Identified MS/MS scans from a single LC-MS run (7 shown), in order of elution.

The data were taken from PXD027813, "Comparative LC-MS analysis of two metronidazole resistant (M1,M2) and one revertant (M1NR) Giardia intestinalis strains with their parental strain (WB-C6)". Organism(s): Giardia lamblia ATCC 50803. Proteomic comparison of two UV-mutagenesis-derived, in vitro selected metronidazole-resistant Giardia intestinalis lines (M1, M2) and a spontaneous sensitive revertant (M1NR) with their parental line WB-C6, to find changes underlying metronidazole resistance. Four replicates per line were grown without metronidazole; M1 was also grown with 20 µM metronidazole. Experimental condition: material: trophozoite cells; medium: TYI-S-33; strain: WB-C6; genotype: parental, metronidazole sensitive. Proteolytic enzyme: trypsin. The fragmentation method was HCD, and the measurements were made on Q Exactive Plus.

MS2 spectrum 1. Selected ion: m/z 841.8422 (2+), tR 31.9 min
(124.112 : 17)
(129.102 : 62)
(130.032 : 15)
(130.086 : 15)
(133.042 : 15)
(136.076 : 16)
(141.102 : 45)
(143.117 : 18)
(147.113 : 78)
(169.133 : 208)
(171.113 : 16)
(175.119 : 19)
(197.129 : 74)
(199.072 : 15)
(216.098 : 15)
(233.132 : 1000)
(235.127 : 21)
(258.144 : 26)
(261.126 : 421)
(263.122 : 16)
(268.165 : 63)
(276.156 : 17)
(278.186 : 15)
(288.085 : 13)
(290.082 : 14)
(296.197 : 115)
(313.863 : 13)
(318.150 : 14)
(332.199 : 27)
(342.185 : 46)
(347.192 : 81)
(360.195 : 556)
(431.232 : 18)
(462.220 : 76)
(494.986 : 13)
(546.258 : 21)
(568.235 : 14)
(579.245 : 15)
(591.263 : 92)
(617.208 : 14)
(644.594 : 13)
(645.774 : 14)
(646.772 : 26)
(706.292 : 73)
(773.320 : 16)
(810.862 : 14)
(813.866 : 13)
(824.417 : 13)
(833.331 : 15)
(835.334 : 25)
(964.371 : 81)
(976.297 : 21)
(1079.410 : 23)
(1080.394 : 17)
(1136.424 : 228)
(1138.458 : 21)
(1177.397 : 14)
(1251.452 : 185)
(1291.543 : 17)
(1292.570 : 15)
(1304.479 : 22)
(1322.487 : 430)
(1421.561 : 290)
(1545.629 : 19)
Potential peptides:
1. M[+15.9949]IVADGDEEDEDAEK as its M+1 isotope (0.99)
Modified residues: oxidation on M1; Monoisotopic mass: 1680.6672 Da; Cleavages seen: 13 of 14
Identified fragments: y1-H2O = 129.102 | y1-NH3 = 130.086 | internal VA-CO = 143.117 | y1 = 147.113 | internal VA = 171.113 | b2-CH4SO = 197.129 | a2 = 233.132 | y2-H2O = 258.144 | b2 = 261.126 | y2 = 276.156 | internal DGD = 288.085 | b3-CH4SO = 296.197 | a3 = 332.199 | b3-H2O = 342.185 | y3 = 347.192 | b3 = 360.195 | b4 = 431.232 | y4 = 462.220 | b5 = 546.258 | y5 = 591.263 | y6 = 706.292 | y7 = 835.334 | y8 = 964.371 | y9 = 1079.410 | y10 = 1136.424 | y11 = 1251.452 | y12-H2O = 1304.479 | y12 = 1322.487 | y13 = 1421.561

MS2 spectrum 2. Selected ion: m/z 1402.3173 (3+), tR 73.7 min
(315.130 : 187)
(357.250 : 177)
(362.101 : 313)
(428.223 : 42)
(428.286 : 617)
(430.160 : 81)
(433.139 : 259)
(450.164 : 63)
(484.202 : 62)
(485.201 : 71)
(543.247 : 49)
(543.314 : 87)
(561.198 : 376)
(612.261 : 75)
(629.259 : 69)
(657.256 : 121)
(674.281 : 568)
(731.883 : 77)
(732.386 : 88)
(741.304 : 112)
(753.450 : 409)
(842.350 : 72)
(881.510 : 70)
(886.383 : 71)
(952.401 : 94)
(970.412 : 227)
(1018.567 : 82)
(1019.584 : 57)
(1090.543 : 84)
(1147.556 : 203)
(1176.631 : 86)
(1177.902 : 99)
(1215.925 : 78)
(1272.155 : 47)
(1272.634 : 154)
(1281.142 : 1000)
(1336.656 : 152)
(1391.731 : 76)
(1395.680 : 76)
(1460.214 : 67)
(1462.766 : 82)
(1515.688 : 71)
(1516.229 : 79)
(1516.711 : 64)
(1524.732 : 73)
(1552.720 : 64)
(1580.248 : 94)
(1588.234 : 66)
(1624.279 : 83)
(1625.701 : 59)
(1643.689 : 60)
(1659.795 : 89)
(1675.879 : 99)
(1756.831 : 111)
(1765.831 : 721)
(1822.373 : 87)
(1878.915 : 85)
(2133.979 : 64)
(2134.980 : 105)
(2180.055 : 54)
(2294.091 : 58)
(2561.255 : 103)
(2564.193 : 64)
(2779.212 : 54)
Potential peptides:
1. DMDAQLPDAAEQETQPGINSSQSDNVASQSAHQPIDAPLK as its M+1 isotope (0.99)
Modified residues: none; Monoisotopic mass: 4202.9298 Da; Cleavages seen: 21 of 39
Identified fragments: internal DAQ = 315.130 | y3 = 357.250 | b3 = 362.101 | y4 = 428.286 | b4 = 433.139 | internal PDAAE = 484.202 | y5 = 543.314 | b5 = 561.198 | internal PDAAEQ = 612.261 | b6-NH3 = 657.256 | b6 = 674.281 | y14²⁺ = 731.883 | y14²⁺+i = 732.386 | y7 = 753.450 | y8 = 881.510 | y9 = 1018.567 | y21²⁺ = 1090.543 | y22²⁺ = 1147.556 | y11 = 1176.631 | y25²⁺ = 1281.142 | y26-NH3²⁺ = 1336.656 | y13 = 1391.731 | y27²⁺ = 1395.680 | y28²⁺ = 1460.214 | y14 = 1462.766 | y30-NH3²⁺ = 1580.248 | y31²⁺ = 1624.279 | b15 = 1643.689 | y32²⁺ = 1659.795 | y16 = 1675.879 | y34-H2O²⁺ = 1756.831 | y34²⁺ = 1765.831 | y35²⁺ = 1822.373 | y21 = 2180.055 | y22 = 2294.091 | y25 = 2561.255

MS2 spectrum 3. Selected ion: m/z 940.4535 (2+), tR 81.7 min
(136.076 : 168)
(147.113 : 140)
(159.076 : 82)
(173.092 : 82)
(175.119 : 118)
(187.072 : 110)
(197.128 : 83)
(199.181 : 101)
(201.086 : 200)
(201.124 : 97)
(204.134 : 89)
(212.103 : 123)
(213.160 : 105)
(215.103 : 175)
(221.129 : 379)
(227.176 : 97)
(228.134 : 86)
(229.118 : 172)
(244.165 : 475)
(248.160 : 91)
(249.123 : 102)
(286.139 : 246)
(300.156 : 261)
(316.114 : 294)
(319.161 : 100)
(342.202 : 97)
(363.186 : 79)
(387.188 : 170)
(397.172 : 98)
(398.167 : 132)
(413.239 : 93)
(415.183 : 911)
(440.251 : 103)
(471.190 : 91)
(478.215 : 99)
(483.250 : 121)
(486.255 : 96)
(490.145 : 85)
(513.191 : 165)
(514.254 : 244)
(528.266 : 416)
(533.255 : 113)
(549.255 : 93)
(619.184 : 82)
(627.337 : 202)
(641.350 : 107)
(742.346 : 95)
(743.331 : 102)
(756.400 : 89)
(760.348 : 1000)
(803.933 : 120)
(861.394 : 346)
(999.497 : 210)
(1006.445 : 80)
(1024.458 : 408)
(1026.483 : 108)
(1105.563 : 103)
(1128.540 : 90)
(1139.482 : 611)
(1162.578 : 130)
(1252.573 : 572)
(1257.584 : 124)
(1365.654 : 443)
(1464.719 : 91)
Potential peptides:
1. VDAEVLLDYTPNADDTK as its M+1 isotope (0.99)
Modified residues: none; Monoisotopic mass: 1877.8895 Da; Cleavages seen: 14 of 16
Identified fragments: imm Y = 136.076 | y1 = 147.113 | internal DA-CO = 159.076 | internal AE-CO = 173.092 | internal DA = 187.072 | internal LL-CO = 199.181 | internal AE = 201.086 | internal EV-CO = 201.124 | internal PN = 212.103 | internal VL = 213.160 | b2 = 215.103 | internal LL = 227.176 | internal EV = 229.118 | y2 = 248.160 | b3 = 286.139 | internal AEV = 300.156 | internal DAE = 316.114 | internal EVL = 342.202 | y3 = 363.186 | a4 = 387.188 | b4-H2O = 397.172 | internal PNAD = 398.167 | internal AEVL = 413.239 | b4 = 415.183 | y4 = 478.215 | a5 = 486.255 | internal PNADD = 513.191 | b5 = 514.254 | y5 = 549.255 | b6 = 627.337 | y7-H2O = 742.346 | y7-NH3 = 743.331 | y7 = 760.348 | y8 = 861.394 | y9-H2O = 1006.445 | y9 = 1024.458 | y10 = 1139.482 | y11 = 1252.573 | y12 = 1365.654 | y13 = 1464.719

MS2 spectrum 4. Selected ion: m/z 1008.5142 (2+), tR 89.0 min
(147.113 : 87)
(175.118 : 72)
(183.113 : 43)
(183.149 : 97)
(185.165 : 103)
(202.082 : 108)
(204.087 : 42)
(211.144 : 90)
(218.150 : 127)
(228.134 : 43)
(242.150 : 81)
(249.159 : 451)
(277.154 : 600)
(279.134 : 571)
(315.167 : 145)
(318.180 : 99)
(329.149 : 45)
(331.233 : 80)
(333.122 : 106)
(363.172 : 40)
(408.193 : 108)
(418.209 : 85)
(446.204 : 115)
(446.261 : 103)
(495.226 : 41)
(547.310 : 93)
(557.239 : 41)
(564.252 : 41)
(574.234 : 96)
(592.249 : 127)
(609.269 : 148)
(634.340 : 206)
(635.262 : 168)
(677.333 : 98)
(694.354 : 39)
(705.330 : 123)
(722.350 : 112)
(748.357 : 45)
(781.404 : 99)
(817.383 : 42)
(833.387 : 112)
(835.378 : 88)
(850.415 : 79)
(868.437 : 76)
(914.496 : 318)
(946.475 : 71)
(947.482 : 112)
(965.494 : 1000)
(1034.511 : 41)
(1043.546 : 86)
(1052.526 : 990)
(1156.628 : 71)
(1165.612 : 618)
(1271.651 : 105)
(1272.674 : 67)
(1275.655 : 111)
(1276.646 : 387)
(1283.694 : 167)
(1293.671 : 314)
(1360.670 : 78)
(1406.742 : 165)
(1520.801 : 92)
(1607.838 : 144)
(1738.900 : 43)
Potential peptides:
1. IYMSNLQLSPSFSTDIAK as its M+1 isotope (0.99)
Modified residues: none; Monoisotopic mass: 2014.0081 Da; Cleavages seen: 16 of 17
Identified fragments: y1 = 147.113 | internal SN = 202.082 | y2 = 218.150 | internal NL = 228.134 | internal LQ = 242.150 | a2 = 249.159 | b2 = 277.154 | internal SNL = 315.167 | y3 = 331.233 | internal MSN = 333.122 | b3 = 408.193 | internal MSNL = 446.204 | y4 = 446.261 | b4 = 495.226 | y5 = 547.310 | b5-NH3 = 592.249 | b5 = 609.269 | y6 = 634.340 | a6 = 694.354 | b6-NH3 = 705.330 | b6 = 722.350 | y7 = 781.404 | b7-NH3 = 833.387 | b7 = 850.415 | y8 = 868.437 | b8-NH3 = 946.475 | y9-H2O = 947.482 | y9 = 965.494 | y10-H2O = 1034.511 | y10 = 1052.526 | y11 = 1165.612 | y12-H2O = 1275.655 | y12-NH3 = 1276.646 | y12 = 1293.671 | y13 = 1406.742 | y14 = 1520.801 | y15 = 1607.838

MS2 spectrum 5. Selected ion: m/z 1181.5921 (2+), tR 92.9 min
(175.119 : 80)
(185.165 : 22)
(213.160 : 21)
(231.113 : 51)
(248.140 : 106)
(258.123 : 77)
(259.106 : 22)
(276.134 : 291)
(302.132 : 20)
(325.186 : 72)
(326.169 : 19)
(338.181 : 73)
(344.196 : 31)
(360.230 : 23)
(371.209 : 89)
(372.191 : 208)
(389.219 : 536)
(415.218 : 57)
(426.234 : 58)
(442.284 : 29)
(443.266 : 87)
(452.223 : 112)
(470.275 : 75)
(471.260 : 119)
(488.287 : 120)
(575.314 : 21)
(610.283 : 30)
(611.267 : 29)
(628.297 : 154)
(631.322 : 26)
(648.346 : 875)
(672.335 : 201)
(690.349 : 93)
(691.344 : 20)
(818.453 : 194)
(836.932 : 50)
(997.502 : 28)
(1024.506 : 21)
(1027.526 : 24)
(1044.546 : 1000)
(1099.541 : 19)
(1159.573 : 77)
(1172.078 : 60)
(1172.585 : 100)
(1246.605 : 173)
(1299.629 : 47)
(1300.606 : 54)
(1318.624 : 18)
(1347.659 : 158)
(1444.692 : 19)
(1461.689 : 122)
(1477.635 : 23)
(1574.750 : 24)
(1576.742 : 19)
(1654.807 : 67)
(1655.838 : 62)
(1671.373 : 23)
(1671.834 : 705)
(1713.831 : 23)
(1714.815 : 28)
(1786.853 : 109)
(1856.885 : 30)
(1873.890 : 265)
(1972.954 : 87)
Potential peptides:
1. QFLVSDPLNTSDPEGLPVNYR as its M+1 isotope (0.99)
Modified residues: none; Monoisotopic mass: 2360.1648 Da; Cleavages seen: 15 of 20
Identified fragments: y1 = 175.119 | internal LV-CO = 185.165 | internal LV = 213.160 | a2 = 248.140 | b2-H2O = 258.123 | b2-NH3 = 259.106 | b2 = 276.134 | internal VSD = 302.132 | internal PLN = 325.186 | internal DPL = 326.169 | y2 = 338.181 | internal FLV = 360.230 | b3-H2O = 371.209 | b3-NH3 = 372.191 | b3 = 389.219 | internal LVSD = 415.218 | internal PLNT = 426.234 | y3 = 452.223 | b4-H2O = 470.275 | b4-NH3 = 471.260 | b4 = 488.287 | b5 = 575.314 | internal PLNTSD = 628.297 | y5-NH3 = 631.322 | y5 = 648.346 | b6-H2O = 672.335 | b6 = 690.349 | y7 = 818.453 | b9-NH3 = 997.502 | y9-NH3 = 1027.526 | y9 = 1044.546 | y10 = 1159.573 | parent-H2O²⁺ = 1172.078 | parent-NH3²⁺ = 1172.585 | y11 = 1246.605 | b12-H2O = 1299.629 | b12-NH3 = 1300.606 | y12 = 1347.659 | y13 = 1461.689 | y15-NH3 = 1654.807 | y15 = 1671.834 | b16 = 1713.831 | y16 = 1786.853 | y17 = 1873.890 | y18 = 1972.954

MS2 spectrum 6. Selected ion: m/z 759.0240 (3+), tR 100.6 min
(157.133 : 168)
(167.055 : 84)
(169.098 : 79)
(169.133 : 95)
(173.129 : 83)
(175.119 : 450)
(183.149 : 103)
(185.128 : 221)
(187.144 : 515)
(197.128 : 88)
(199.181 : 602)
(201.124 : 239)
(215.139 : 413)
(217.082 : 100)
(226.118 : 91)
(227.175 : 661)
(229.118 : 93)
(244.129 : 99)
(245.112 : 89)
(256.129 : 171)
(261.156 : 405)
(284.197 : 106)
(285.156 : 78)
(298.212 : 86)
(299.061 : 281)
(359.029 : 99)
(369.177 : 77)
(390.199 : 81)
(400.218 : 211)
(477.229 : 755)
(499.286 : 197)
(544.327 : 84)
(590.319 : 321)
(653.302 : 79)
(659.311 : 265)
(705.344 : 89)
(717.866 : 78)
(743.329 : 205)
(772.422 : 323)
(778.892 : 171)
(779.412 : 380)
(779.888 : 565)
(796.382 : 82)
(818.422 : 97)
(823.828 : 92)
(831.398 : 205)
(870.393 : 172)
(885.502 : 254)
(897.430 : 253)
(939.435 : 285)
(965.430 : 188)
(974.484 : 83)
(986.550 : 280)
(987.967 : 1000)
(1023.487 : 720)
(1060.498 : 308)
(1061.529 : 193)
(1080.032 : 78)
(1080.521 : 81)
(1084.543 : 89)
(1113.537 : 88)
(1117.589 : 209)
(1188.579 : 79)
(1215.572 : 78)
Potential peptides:
1. LTNAVEDPGYMTLS[+79.9663]LISENK (0.99)
Modified residues: phosphorylation on S14; Monoisotopic mass: 2274.0491 Da; Error: +0.5 ppm; Cleavages seen: 11 of 19
Identified fragments: a2 = 187.144 | b2-H2O = 197.128 | b2 = 215.139 | y2-NH3 = 244.129 | y2 = 261.156 | internal NAV = 285.156 | y3 = 390.199 | b4 = 400.218 | y4 = 477.229 | b5 = 499.286 | y5 = 590.319 | y13-H3PO4²⁺ = 717.866 | y7-H3PO4 = 772.422 | y7 = 870.393 | y8-H3PO4 = 885.502 | b9 = 897.430 | y17-NH3²⁺ = 965.430 | y9-H3PO4 = 986.550 | b10 = 1060.498 | y9 = 1084.543 | y10-H3PO4 = 1117.589 | y10 = 1215.572

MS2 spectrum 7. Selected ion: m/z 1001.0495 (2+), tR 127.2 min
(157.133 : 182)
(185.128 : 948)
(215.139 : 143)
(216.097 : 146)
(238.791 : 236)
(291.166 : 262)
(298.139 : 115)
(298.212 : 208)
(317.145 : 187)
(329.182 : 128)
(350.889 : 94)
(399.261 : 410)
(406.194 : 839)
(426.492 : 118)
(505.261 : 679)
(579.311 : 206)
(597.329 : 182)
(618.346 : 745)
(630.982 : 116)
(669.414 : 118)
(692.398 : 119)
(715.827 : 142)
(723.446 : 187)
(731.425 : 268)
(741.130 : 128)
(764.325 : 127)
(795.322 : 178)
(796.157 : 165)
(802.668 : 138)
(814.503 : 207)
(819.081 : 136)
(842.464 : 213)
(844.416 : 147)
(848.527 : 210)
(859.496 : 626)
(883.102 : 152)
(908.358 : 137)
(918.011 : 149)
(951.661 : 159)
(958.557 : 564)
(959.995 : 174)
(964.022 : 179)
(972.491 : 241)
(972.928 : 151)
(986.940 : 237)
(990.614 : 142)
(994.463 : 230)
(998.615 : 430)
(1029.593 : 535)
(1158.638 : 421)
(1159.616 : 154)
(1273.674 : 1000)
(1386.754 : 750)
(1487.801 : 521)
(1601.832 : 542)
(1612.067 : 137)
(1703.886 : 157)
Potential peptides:
1. LALTNTLDEAVQILVDSGK as its M+1 isotope (0.99)
Modified residues: none; Monoisotopic mass: 1999.0837 Da; Cleavages seen: 15 of 18
Identified fragments: a2 = 157.133 | b2 = 185.128 | internal LT = 215.139 | internal TN = 216.097 | y3 = 291.166 | b3 = 298.212 | internal TNT = 317.145 | internal LTN = 329.182 | b4 = 399.261 | y4 = 406.194 | y5 = 505.261 | b6-NH3 = 597.329 | y6 = 618.346 | y7 = 731.425 | b8 = 842.464 | y8 = 859.496 | y9 = 958.557 | y10 = 1029.593 | y11 = 1158.638 | y12 = 1273.674 | y13 = 1386.754 | y14 = 1487.801 | y15 = 1601.832